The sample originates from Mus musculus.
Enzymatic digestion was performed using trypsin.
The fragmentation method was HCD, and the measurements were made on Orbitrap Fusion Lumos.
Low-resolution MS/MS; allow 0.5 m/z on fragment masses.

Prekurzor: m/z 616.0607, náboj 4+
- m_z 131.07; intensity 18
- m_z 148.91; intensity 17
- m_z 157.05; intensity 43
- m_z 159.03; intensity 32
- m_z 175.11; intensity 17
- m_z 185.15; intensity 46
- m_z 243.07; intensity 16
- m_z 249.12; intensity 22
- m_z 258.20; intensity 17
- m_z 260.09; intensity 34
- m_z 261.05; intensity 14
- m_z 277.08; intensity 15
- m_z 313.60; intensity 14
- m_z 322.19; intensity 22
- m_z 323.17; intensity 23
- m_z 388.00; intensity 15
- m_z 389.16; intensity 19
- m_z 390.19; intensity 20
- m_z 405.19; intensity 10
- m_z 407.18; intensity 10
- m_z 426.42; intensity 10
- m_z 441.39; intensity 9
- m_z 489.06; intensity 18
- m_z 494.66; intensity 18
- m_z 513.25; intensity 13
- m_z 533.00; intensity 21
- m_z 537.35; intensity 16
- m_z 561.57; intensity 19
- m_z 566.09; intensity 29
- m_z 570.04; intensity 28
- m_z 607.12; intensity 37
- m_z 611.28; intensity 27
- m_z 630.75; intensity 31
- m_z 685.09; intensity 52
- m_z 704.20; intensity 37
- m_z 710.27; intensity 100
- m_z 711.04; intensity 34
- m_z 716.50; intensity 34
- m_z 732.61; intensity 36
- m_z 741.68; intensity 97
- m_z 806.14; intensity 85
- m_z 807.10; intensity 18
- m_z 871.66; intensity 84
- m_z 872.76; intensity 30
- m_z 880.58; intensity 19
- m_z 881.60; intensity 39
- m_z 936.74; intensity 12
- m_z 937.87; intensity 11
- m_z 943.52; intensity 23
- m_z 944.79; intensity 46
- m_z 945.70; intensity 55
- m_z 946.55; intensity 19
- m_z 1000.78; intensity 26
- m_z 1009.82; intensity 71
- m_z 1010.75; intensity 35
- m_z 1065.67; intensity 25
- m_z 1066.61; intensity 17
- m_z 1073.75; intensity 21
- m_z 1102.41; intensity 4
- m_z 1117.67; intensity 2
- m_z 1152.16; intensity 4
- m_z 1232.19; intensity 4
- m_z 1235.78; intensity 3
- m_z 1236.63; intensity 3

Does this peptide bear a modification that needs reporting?
No, there is none to report.

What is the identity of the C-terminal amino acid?
Lysine, symbol K.

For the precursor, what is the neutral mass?
It is 2460.214 Da, since (m/z − 1.00728) × 4 gives that value.

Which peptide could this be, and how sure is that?
LAMQEFMEINERLTELHTQK
Confidence in the match: confident, 99%

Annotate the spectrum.
ion	m/z
y12++	741.68
y13++	806.14
y14++	871.66
y16++	1009.82
y11++	685.09
b2	185.15
y15++	944.79
a2	157.05
y15+++	630.75
y17++	1073.75
y12+++	494.66
y2-NH3	258.20
y5++	313.60
y4	513.25
b7++ or b4-H2O	426.42
y10-H2O	1236.63

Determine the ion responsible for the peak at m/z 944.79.
m/z 944.79 is due to y15++, that is, the last 15 residues (FMEINERLTELHTQK), charge 2+.

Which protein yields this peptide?
Serine/threonine-protein kinase MRCK alpha (Cdc42bpa, Q3UU96), residues 574 to 593.

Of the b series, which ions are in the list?
b2.